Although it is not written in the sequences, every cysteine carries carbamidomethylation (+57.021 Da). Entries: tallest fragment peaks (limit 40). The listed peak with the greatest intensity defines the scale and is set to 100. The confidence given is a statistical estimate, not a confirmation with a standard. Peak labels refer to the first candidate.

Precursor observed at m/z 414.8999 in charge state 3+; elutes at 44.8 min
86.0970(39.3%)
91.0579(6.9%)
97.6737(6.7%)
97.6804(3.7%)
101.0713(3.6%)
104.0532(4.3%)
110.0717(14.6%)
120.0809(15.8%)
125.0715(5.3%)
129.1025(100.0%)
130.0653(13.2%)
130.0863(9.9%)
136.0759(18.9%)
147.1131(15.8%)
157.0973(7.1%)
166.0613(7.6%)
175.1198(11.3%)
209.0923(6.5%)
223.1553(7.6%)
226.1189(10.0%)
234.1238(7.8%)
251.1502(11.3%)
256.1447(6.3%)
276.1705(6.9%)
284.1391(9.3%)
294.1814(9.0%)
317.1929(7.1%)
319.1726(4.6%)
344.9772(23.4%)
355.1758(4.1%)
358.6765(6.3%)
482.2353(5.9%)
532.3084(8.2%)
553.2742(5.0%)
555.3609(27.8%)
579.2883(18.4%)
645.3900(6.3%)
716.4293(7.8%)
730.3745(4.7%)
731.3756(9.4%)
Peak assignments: L/I immonium 86.0970; Q immonium 101.0713; y1-H2O 129.1025; y1-NH3 130.0863; y1 147.1131; b2-H2O 226.1189; y4 532.3084; y5 645.3900; y6 716.4293
Top candidate: DKPWALEQKK [good, 90%]
Chemical formula: C57H91N15O16 | Theoretical neutral mass: 1241.6768 Da | Share of listed intensity explained: 40% | Bonds covered: 4 of 9 | Taxon: Leishmania tarentolae | Neutral mass: 1241.678 Da | Residues the ladder does not order: D1-W4, E7-K9

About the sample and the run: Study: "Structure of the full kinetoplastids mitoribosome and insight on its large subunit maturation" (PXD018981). Species in the dataset: Leishmania tarentolae and Trypanosoma cruzi cruzi. Proteolytic enzyme: trypsin. The instrument was Q Exactive, and the fragmentation method was HCD.